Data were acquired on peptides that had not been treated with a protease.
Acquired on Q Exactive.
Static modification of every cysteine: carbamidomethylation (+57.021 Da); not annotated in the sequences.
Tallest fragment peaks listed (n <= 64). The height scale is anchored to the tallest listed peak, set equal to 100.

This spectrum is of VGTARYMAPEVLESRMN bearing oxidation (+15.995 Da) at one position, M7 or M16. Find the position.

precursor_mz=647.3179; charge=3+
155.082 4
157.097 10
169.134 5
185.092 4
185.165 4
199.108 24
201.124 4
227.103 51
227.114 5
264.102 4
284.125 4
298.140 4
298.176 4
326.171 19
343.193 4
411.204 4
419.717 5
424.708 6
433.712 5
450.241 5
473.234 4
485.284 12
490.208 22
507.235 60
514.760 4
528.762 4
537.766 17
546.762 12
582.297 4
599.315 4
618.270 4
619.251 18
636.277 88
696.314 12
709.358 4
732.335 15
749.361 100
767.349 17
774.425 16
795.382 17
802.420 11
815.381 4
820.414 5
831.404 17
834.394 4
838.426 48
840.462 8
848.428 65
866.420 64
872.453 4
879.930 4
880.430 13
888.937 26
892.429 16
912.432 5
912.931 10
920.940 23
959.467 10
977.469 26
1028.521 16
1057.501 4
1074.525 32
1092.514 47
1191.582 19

The modification sits at M7, so the peptide is VGTARYM(ox)APEVLESRMN. Checked against y5 at 636.277, y6 at 749.361 and y7 at 848.428: M7 fits, no fit for M16.

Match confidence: secure
Annotation: [(264.102, "y2"), (507.235, "y4"), (636.277, "y5"), (749.361, "y6"), (848.428, "y7"), (977.469, "y8"), (1074.525, "y9"), (537.766, "y9++"), (892.429, "y15++"), (920.940, "y16++"), (157.097, "b2"), (485.284, "b5"), (795.382, "b7"), (866.420, "b8"), (433.712, "b8++"), (1092.514, "b10"), (546.762, "b10++"), (1191.582, "b11"), (490.208, "y4-NH3"), (618.270, "y5-H2O"), (619.251, "y5-NH3"), (732.335, "y6-NH3"), (831.404, "y7-NH3"), (959.467, "y8-H2O"), (1057.501, "y9-NH3"), (528.762, "y9-H2O++"), (888.937, "y16-CH4SO++"), (912.432, "y16-NH3++"), (802.420, "b8-CH4SO"), (424.708, "b8-H2O++"), (473.234, "b9-H2O++"), (1028.521, "b10-CH4SO"), (838.426, "a8"), (199.108, "PE-CO internal"), (227.103, "PE internal"), (298.140, "APE internal"), (326.171, "PEV internal"), (912.931, "y16-NH3++ iso1")]